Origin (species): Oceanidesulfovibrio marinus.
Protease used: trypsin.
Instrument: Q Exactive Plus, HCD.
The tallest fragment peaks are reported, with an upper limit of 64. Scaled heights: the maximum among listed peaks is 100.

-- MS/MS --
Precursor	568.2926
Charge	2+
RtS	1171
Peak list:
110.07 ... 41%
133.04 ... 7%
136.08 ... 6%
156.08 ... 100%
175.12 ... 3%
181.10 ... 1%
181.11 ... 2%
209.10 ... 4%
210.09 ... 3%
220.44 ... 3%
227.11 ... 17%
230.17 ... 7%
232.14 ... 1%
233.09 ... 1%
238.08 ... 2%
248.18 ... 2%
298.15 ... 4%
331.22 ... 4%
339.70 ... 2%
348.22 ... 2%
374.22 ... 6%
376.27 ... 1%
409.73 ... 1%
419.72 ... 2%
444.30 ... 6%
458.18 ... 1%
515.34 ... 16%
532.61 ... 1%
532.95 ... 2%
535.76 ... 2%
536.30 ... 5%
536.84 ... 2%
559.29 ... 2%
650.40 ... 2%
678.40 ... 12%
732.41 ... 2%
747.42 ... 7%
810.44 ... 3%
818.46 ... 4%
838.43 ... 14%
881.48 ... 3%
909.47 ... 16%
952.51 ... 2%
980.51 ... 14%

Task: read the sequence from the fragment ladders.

Converting the precursor at m/z 568.2926 (2+) to neutral mass gives 1134.571 Da.

Take water plus a proton (19.018) as the start and read the y series from the C-terminus:
y1 156.08: +137.06 = H
y2 227.11: +71.03 = A
y3 298.15: +71.04 = A
y4 458.18: +160.03 = C(+57.02)
Beyond the last y ion, up to the whole peptide (MH+): 677.40 = a stretch of undetermined residues

Stepping through the b ions from the N-terminus, beginning from a proton (1.007):
b1 331.22: +330.21 = T with the terminal +229.16
b2 444.30: +113.08 = L/I
b3 515.34: +71.04 = A
b4 678.40: +163.06 = Y
b5 838.43: +160.03 = C(+57.02)
b6 909.47: +71.04 = A
b7 980.51: +71.04 = A
Interval from the last b ion to the full peptide (MH+ less H2O): 137.06 = H

The peptide assignment is (tmt)-TLAYC(cam)AAH, for which the calculated mass is 1134.569 Da. The steps do not tell L from I, so the letters chosen there are not shown by the ladders.

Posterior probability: 0.99
Labelled peaks:
110.07: immonium H
133.04: immonium C(cam)
136.08: immonium Y
156.08: y1
209.10: y2-H2O
227.11: y2
230.17: intact tag
298.15: y3
331.22: b1
444.30: b2
458.18: y4
515.34: b3
559.29: precursor-H2O 2+
650.40: a4
678.40: b4
810.44: a5
838.43: b5
881.48: a6
909.47: b6
952.51: a7
980.51: b7